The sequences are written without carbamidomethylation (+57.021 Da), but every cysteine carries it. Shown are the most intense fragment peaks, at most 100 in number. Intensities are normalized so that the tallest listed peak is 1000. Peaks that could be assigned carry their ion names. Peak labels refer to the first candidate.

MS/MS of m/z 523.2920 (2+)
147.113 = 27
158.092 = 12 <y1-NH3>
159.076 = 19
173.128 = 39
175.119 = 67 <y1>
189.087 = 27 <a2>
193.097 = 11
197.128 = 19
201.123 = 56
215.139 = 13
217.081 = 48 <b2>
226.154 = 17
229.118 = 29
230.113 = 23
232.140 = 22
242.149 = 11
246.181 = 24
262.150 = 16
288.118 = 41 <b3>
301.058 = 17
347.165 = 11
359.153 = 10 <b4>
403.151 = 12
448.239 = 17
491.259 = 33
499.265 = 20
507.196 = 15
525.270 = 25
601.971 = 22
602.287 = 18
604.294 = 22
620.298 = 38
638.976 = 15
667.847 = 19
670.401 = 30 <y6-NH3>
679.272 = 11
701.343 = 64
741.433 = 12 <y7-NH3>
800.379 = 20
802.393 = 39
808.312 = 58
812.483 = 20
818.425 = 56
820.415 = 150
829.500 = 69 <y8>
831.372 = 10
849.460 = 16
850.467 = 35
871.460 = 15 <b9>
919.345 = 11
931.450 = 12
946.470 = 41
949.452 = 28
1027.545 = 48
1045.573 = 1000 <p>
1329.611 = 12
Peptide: SEAASGVLRR
ID confidence: probable, 90%
Calculated mass: 1044.5676 Da
Cleavages seen: 4 of 9
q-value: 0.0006
Protein match: Zinc finger protein 185 (ZNF185, O15231)
Organism: Homo sapiens
Order not fixed by the main ion series: S1-E2, S5-R9

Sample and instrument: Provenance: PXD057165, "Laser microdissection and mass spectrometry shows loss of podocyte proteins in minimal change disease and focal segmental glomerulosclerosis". Origin (species): Homo sapiens. Proteins were proteolysed with trypsin. Instrument used: Q Exactive.